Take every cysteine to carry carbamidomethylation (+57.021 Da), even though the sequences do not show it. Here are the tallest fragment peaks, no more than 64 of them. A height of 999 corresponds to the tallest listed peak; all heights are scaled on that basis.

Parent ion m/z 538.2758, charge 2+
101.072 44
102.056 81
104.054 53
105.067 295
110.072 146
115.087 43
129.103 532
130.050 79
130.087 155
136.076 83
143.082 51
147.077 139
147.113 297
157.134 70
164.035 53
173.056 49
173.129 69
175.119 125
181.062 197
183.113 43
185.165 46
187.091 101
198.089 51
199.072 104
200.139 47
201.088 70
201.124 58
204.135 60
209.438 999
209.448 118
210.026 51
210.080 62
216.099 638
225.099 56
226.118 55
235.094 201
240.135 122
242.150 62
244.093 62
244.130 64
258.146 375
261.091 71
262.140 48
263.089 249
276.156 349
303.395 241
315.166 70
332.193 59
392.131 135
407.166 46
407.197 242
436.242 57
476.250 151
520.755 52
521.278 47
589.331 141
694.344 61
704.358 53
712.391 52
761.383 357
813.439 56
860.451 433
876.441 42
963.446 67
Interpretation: SQVGDLGSGAGK, secure, 99%
Modifications: none; Elemental formula: C43H74N14O18; Calculated mass: 1074.5306 Da; Matched intensity: 39%; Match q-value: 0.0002; Precursor neutral mass: 1074.537 Da
Explained peaks:
101.072 44 immonium Q
102.056 81 n/a
104.054 53 n/a
105.067 295 n/a
110.072 146 n/a
115.087 43 n/a
129.103 532 y1-18
130.050 79 n/a
130.087 155 y1-17
136.076 83 n/a
143.082 51 n/a
147.077 139 n/a
147.113 297 y1
157.134 70 n/a
164.035 53 n/a
173.056 49 n/a
173.129 69 n/a
175.119 125 n/a
181.062 197 n/a
183.113 43 n/a
185.165 46 n/a
187.091 101 n/a
198.089 51 b2-18
199.072 104 b2-17
200.139 47 n/a
201.088 70 n/a
201.124 58 n/a
204.135 60 y2
209.438 999 n/a
209.448 118 n/a
210.026 51 n/a
210.080 62 n/a
216.099 638 b2
225.099 56 n/a
226.118 55 n/a
235.094 201 n/a
240.135 122 n/a
242.150 62 n/a
244.093 62 n/a
244.130 64 n/a
258.146 375 y3-17
261.091 71 n/a
262.140 48 n/a
263.089 249 n/a
276.156 349 n/a
303.395 241 n/a
315.166 70 b3
332.193 59 y4
392.131 135 n/a
407.166 46 n/a
407.197 242 n/a
436.242 57 n/a
476.250 151 y6
520.755 52 n/a
521.278 47 n/a
589.331 141 y7
694.344 61 n/a
704.358 53 y8
712.391 52 n/a
761.383 357 y9
813.439 56 n/a
860.451 433 y10
876.441 42 n/a
963.446 67 n/a

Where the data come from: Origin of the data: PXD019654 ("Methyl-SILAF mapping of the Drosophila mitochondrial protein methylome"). The sample originates from Drosophila melanogaster. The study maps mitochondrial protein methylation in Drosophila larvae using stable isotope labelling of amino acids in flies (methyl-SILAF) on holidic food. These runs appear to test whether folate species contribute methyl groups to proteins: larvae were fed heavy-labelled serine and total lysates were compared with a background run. Proteins were subjected to digestion with trypsin. The fragmentation method was HCD.